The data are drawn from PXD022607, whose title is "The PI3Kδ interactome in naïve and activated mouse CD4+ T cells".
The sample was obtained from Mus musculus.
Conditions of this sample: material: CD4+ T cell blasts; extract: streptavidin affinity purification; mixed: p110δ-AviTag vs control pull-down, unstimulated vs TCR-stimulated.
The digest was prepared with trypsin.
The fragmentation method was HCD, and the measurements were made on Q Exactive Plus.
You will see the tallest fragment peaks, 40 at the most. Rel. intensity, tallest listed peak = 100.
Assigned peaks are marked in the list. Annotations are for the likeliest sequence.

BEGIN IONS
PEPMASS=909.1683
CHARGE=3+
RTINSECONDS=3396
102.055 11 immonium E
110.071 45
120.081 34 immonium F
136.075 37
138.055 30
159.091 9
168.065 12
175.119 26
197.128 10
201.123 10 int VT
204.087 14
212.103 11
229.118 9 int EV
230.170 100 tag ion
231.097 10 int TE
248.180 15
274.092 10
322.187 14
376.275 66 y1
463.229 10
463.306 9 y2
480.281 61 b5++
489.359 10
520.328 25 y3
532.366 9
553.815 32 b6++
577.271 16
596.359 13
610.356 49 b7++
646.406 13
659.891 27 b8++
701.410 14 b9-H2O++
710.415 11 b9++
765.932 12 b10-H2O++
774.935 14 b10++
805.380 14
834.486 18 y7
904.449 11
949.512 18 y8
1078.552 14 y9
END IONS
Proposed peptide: [TMT6plex]-EK[TMT6plex]GADFLVTEVEN[Deamidated]GGSLGSK[TMT6plex]
Match confidence: confident, 98%
Elemental formula: C111[13C]12H200N25[15N]3O40
Monoisotopic mass: 2724.4790 Da
Error: +1.5 ppm
Bonds covered: 12 of 19
Protein: Pyruvate kinase PKM (Pkm, P52480)
Location: 187-206